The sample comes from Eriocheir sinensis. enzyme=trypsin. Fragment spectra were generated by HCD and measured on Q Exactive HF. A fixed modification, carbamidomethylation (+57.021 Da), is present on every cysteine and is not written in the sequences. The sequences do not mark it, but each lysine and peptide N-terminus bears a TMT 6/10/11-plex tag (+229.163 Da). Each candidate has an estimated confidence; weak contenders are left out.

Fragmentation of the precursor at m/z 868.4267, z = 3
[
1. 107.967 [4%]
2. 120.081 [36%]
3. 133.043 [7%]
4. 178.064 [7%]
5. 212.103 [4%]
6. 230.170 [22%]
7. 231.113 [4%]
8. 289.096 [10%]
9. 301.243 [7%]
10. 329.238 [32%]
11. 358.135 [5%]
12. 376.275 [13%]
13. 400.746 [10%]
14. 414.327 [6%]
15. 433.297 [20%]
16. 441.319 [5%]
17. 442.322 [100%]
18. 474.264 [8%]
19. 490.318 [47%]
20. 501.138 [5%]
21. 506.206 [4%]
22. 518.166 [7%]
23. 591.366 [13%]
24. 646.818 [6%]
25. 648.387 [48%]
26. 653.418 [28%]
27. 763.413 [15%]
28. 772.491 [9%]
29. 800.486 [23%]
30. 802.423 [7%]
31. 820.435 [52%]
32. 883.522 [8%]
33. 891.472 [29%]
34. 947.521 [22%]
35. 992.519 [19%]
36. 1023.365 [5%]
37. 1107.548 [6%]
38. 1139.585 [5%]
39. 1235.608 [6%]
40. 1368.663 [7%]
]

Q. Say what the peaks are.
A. 376.275 is y1, 433.297 is y2, 490.318 is y3, 591.366 is y4, 648.387 is y5, 763.413 is y6, 820.435 is y7, 891.472 is y8, 992.519 is y9, 1139.585 is y10, 1368.663 is y13, 329.238 is b1, 442.322 is b2, 653.418 is b4, 800.486 is b5, 947.521 is b6, 1107.548 is b7, 1235.608 is b8, 802.423 is y7-H2O, 883.522 is b6-CH4SO, 301.243 is a1, 414.327 is a2, 772.491 is a5, 212.103 is int PN, 289.096 is int CQ, 358.135 is int QGGD, 506.206 is int PNFM(+15.99), 120.081 is immonium F, 133.043 is immonium C(cam), 230.170 is tag ion

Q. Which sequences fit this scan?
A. VIPNFM(+15.99)CQGGDFTAGN(+0.98)GTGGK
Posterior probability: 0.99

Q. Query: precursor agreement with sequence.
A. Calculation gives m/z 868.4260, hence an error of +0.8 ppm.

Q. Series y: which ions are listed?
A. y1, y2, y3, y4, y5, y6, y7, y8, y9, y10 and y13.

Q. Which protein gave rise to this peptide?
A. Peptidyl-prolyl cis-trans isomerase (F5ANJ0), residues 56 to 76.